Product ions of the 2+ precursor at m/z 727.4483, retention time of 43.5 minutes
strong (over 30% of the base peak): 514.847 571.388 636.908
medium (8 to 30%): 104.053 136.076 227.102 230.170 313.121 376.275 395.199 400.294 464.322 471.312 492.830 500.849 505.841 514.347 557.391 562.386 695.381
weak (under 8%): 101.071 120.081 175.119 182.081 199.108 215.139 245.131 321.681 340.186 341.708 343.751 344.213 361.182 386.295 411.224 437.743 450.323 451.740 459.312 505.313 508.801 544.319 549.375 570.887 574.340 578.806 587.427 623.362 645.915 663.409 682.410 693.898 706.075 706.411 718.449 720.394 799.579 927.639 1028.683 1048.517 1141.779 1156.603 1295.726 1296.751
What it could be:
1) (tmt)-K(tmt)VLQTIMY: 98%
PTMs: a TMT 6/10/11-plex tag on the N-terminus and a TMT 6/10/11-plex tag on K1 | Elemental formula: C62[13C]8H118N12[15N]2O16S | Calculated mass: 1452.8780 Da | Precursor mass error: +2.8 ppm | Backbone bonds with an ion: 6 of 7 | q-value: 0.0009 | Taxon: Oceanidesulfovibrio marinus | Precursor neutral mass: 1452.882 Da | Order not shown by the fragments: V2-L3
Peak annotations: y1 +Y = 182.081; y2 +M = 313.121; b1 +(tmt)-K(tmt) = 587.427; b3 +VL = 799.579; b4 +Q = 927.639; b4(2+) = 464.322; b5 +T = 1028.683; b5(2+) = 514.847; b6 +I = 1141.779; b6(2+) = 571.388; b7(2+) +M = 636.908; b5-H2O(2+) = 505.841; b6-H2O(2+) = 562.386; int TI = 215.139; int IM = 245.131; imm. Q = 101.071; imm. M = 104.053; imm. Y = 136.076; cleaved tag = 230.170

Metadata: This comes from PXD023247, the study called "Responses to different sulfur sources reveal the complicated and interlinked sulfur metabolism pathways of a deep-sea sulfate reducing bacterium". Taxonomy: Oceanidesulfovibrio marinus. Conditions of this sample: run type: fraction series; strain: CS1; material: cells. Enzyme used for proteolysis: trypsin. Spectra were acquired by HCD fragmentation; the instrument was Q Exactive Plus.